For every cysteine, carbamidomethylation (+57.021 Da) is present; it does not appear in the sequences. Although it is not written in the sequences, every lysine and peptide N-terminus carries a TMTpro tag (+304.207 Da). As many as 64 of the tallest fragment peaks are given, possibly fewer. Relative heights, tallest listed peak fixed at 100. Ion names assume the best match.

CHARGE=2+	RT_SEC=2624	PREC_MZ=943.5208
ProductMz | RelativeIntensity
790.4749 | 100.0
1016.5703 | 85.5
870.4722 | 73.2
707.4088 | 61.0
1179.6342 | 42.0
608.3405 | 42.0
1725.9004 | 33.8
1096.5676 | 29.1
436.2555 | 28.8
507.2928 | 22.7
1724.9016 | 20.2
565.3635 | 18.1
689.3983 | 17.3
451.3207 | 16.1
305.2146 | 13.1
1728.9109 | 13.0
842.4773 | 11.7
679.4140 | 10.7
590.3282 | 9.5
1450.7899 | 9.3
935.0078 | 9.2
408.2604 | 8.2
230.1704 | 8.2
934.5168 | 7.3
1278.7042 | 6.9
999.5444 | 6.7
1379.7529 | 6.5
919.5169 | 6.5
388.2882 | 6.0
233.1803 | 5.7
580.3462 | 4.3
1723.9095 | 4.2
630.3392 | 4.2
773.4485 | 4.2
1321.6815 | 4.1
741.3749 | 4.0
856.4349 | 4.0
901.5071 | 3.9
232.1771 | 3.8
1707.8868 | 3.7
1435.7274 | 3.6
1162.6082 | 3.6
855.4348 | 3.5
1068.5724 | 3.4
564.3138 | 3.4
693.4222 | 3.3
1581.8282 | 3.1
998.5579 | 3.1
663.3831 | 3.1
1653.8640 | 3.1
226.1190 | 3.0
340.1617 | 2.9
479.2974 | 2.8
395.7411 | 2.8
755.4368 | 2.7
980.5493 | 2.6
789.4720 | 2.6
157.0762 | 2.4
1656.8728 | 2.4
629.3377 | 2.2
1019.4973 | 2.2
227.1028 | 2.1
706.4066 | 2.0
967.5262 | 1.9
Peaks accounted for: 451.3207: y1 +K, 565.3635: y2 +N, 693.4222: y3 +Q, 790.4749: y4 +P, 919.5169: y5 +E, 1016.5703: y6 +P, 1179.6342: y7 +Y, 1278.7042: y8 +V, 1379.7529: y9 +T, 1450.7899: y10 +A, 436.2555: b1 +M, 507.2928: b2 +A, 608.3405: b3 +T, 707.4088: b4 +V, 870.4722: b5 +Y, 967.5262: b6 +P, 1096.5676: b7 +E, 1321.6815: b9 +PQ, 1435.7274: b10 +N, 773.4485: y4-NH3, 901.5071: y5-H2O, 998.5579: y6-H2O, 999.5444: y6-NH3, 1162.6082: y7-NH3, 689.3983: b4-H2O, 408.2604: a1, 479.2974: a2, 580.3462: a3, 679.4140: a4, 842.4773: a5, 1068.5724: a7, 934.5168: parent-H2O++, 935.0078: parent-NH3++, 226.1190: internal PQ, 227.1028: internal PE, 340.1617: internal PQN, 305.2146: whole tag
Call: MATVYPEPQNK (very strong, 99%)
Error: +0.3 ppm
Cleavages seen: 10 of 10
Protein: NADP-dependent malic enzyme (Me1, P06801)
Protein's organism: Mus musculus

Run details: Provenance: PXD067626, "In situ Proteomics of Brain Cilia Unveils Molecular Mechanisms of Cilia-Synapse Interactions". Organism of origin: Mus musculus. enzyme=trypsin. MS2 fragmentation method: HCD.